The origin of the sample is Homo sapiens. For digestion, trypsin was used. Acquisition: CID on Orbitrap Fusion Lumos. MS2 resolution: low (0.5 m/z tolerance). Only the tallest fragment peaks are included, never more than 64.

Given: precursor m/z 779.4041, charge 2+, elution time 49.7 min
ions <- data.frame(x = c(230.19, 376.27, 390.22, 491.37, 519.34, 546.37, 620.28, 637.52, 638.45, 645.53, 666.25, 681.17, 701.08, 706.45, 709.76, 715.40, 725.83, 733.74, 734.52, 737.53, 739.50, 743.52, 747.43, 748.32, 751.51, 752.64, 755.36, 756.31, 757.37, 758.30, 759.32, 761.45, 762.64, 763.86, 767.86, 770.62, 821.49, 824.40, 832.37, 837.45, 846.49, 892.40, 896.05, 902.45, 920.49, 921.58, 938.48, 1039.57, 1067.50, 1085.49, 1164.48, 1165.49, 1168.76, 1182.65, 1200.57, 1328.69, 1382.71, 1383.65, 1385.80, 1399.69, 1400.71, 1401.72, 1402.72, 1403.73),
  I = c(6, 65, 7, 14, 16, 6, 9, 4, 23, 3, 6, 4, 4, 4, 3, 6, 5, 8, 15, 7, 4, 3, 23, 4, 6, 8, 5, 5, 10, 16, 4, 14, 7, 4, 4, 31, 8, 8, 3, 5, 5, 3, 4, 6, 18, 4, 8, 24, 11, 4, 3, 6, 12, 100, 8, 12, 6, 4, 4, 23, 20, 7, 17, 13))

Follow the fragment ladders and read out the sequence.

The precursor ion at m/z 779.4041 carries charge 2+, so its neutral mass is 1556.794 Da.

Starting from water plus a proton (19.018), the y series reads from the C-terminus:
y1 376.27: +357.25 = K(+229.16)
y3 638.45: +262.18 = perhaps D + F, or D + M(+15.99), or M + M, or V + Y (order unknown)
y4 737.53: +99.08 = V
y5 824.40: +86.87 = S
y6 938.48: +114.08 = N
y7 1039.57: +101.09 = T
y8 1168.76: +129.19 = E
Gap between the last y ion and the whole peptide (MH+): 389.04 = C(+57.02) with the terminal +229.16

Start at 1.007 (a proton) and follow the b series from the N-terminus:
b1 390.22: +389.21 = C(+57.02) with the terminal +229.16
b2 519.34: +129.12 = E
b3 620.28: +100.94 = T
b4 734.52: +114.24 = N
b5 821.49: +86.97 = S
b6 920.49: +99.00 = V
b7 1067.50: +147.01 = F
b8 1182.65: +115.15 = D
How far from the last b ion to MH+ minus water? 357.14 = K(+229.16)

For the matched peptide, [TMT6plex]-C[Carbamidomethyl]ETNSVFDK[TMT6plex], the calculated mass is 1556.791 Da.

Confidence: 0.99
Peaks accounted for:
y1	376.27
b1	390.22
y2 or a2	491.37
b2	519.34
b3	620.28
y3	638.45
a4	706.45
b4	734.52
y4	737.53
precursor-H2O²⁺	770.62
b5	821.49
y5	824.40
b6-H2O	902.45
b6	920.49
y6	938.48
y7	1039.57
b7	1067.50
b8-H2O	1164.48
b8-NH3	1165.49
y8	1168.76
b8	1182.65